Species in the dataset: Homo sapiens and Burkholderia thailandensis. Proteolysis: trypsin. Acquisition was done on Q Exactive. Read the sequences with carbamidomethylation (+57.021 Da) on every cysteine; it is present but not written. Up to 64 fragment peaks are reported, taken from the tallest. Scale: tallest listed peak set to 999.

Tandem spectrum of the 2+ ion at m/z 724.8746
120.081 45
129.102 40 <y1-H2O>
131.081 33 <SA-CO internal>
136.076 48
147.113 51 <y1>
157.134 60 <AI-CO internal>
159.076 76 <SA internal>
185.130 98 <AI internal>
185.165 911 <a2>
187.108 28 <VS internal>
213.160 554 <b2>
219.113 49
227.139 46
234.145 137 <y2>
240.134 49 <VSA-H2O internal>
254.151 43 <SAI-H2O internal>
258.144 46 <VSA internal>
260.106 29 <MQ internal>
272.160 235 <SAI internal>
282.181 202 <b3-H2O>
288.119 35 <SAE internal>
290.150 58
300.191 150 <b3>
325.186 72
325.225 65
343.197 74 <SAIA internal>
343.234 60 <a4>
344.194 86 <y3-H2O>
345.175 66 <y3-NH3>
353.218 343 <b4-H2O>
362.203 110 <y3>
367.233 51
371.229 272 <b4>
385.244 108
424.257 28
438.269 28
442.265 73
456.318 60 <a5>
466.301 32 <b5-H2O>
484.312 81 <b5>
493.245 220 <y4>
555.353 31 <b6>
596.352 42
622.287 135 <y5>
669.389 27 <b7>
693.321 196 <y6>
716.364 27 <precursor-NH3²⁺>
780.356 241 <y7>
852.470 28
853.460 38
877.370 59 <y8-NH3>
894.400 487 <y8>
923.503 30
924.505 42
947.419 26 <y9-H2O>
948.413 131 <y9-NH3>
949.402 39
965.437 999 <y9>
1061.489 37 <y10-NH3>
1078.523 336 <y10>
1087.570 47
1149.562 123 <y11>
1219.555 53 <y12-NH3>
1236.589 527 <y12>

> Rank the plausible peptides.
  LVSAIANSAEMQSK: 99%

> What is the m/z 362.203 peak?
mz=362.203; ion=y3; description=the last 3 residues (QSK), charge 1+